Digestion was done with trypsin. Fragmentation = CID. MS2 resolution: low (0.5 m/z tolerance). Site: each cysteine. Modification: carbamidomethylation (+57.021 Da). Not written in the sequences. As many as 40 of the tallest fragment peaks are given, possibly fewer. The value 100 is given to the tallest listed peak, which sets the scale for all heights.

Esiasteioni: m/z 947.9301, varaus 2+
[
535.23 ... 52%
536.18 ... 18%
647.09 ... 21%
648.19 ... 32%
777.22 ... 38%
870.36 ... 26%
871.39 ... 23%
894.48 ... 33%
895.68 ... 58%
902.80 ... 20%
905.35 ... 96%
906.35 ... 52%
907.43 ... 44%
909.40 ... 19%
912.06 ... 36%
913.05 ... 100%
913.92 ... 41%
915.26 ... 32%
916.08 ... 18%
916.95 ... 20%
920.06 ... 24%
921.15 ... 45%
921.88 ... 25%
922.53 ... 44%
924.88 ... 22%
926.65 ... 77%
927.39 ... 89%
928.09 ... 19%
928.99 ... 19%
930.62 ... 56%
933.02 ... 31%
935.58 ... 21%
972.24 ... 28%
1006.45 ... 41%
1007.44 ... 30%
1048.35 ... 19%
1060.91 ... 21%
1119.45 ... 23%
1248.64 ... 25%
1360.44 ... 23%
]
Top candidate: LECEDELTGAEISCLR
Probability correct: 90%
Could also be: none
Molecular formula: C76H127N21O31S2
Calculated monoisotopic mass: 1893.8448 Da
Precursor error: +0.4 ppm
Matched intensity: 33%
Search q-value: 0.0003
Measured neutral mass: 1893.846 Da
Peak annotations:
- y8, 905.35
- y8 M+1, 906.35
- y4, 535.23
- y9, 1006.45
- y6, 777.22
- y5, 648.19
- y9 M+1, 1007.44
- b8-H2O, 972.24
- y11, 1248.64
- y10, 1119.45
- b12, 1360.44
- b5, 647.09
- y4 M+1, 536.18